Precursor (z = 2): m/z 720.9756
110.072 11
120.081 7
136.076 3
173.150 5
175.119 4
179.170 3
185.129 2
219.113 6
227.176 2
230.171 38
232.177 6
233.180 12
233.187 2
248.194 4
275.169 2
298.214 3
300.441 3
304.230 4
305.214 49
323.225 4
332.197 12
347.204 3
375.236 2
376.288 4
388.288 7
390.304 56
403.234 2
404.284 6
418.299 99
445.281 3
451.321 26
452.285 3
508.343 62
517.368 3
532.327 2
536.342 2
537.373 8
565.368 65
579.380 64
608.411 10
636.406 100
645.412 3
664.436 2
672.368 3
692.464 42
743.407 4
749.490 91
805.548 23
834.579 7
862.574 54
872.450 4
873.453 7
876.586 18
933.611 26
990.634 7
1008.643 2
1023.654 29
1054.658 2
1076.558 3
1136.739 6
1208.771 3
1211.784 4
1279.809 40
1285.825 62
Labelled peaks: 451.321: y1, 508.343: y2, 579.380: y3, 692.464: y4, 805.548: y5, 876.586: y6, 1023.654: y7, 418.299: b1, 565.368: b2, 636.406: b3, 749.490: b4, 862.574: b5, 933.611: b6, 990.634: b7, 390.304: a1, 537.373: a2, 608.411: a3, 834.579: a5, 185.129: AL internal, 219.113: FA internal, 227.176: LL internal, 298.214: ALL internal, 332.197: FAL internal, 445.281: FALL internal, 120.081: immonium F, 305.214: cleaved tag
Putative peptide: (+304.21)-IFALLAGK(+304.21) (good)
Mods: a TMTpro tag on the N-terminus and a TMTpro tag on K8 | Calculated monoisotopic mass: 1439.9361 Da | Mass error: +0.4 ppm | Matched intensity: 76% | Order not fixed by the main ion series: none

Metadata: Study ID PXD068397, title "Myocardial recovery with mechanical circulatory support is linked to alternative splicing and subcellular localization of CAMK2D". Sample from Homo sapiens. Proteins were subjected to digestion with trypsin. Instrument of acquisition: Q Exactive HF-X. Note that fragments of known charge are reported as if singly charged.